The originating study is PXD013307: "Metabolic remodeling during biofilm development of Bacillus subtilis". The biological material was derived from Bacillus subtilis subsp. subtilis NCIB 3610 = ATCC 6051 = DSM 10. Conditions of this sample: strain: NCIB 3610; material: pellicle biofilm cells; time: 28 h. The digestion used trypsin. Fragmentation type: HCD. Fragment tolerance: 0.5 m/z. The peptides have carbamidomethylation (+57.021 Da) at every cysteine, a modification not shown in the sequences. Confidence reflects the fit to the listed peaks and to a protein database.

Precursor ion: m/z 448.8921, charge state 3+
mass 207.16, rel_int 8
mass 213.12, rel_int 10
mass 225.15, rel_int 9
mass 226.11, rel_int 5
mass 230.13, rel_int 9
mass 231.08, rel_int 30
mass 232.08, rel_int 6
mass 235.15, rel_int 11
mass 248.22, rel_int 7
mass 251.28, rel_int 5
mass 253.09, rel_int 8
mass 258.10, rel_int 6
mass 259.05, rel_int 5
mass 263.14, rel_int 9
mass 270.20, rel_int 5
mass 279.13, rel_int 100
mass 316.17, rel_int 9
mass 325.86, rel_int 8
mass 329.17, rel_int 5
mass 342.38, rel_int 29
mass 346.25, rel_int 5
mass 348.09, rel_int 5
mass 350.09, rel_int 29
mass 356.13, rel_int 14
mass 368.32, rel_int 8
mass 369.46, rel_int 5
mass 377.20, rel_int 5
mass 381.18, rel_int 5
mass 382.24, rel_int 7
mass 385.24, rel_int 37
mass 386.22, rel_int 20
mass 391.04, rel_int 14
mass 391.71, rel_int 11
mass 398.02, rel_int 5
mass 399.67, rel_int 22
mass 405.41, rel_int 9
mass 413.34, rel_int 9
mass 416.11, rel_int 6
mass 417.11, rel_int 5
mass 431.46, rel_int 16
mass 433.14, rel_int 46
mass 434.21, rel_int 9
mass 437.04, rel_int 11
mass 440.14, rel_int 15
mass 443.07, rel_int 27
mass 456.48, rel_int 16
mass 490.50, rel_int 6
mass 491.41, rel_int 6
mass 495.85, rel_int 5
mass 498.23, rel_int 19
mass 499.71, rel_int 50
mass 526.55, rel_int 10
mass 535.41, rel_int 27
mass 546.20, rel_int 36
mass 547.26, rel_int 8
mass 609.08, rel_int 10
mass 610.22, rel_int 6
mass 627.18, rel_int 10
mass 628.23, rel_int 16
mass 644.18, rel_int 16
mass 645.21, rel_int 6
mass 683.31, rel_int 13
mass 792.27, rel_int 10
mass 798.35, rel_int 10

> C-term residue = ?
R = arginine.

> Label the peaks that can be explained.
346.25 y3+ +NGR
433.14 y4+ +S
546.20 y5+ +L
683.31 y6+ +H
342.38 y6++
798.35 y7+ +D
399.67 y7++
499.71 y9++ +SL
535.41 y10++ +A
609.08 y11++ +F
258.10 b2-H2O+
248.22 a2+
456.48 y8++ or b8++
443.07 parent-H2O+++

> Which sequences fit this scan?
QFASLDHLSNGR
Estimated confidence: 99%
Also possible: none found

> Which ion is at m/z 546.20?
mz=546.20; ion=y5+; description=the last 5 residues (LSNGR), charge 1+

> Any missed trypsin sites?
No missed cleavages.